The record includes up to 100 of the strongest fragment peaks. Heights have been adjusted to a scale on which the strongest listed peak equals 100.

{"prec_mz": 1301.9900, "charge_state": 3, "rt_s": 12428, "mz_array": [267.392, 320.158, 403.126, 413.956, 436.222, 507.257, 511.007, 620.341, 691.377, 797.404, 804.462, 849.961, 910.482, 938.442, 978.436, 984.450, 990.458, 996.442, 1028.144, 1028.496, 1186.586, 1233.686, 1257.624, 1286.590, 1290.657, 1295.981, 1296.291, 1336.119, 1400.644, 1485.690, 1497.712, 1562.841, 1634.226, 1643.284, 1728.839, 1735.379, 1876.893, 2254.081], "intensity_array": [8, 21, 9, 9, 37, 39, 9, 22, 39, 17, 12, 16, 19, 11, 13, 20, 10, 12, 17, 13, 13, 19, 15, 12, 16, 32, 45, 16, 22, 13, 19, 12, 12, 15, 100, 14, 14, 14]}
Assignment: YGVKPHDIFEANDLFENTN(deam)HTQVQSTLLALASMAK (doubtful, 35%); alternatively YGVKPHDIFEANDLFENTNHTQ(deam)VQSTLLALASMAK (doubtful, 30%); alternatively YGVKPHDIFEANDLFEN(deam)TNHTQVQSTLLALASMAK (doubtful, 15%)
Protein's organism: Homo sapiens
Measured neutral mass: 3902.948 Da
Ions assigned, assuming the first: {"y31++": 1728.84, "parent-NH3+++": 1296.29, "y5": 507.26, "y7": 691.38, "y4": 436.22, "parent-H2O+++": 1295.98, "y6": 620.34, "b3": 320.16, "y12": 1233.69, "y27++": 1497.71, "b8": 910.48, "b23++": 1336.12, "y16++": 849.96, "b11": 1257.62, "b10": 1186.59, "b26-NH3++": 1485.69, "y8": 804.46, "b22++": 1286.59, "b16++": 938.44}

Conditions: The sample material stems from Homo sapiens. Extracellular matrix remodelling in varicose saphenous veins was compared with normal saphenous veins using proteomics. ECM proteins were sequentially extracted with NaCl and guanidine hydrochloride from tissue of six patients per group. Sample details: material: saphenous vein tissue; clinical group: varicose vein; extract: 0.5 M NaCl extract. Digest: trypsin. Fragmentation | HCD.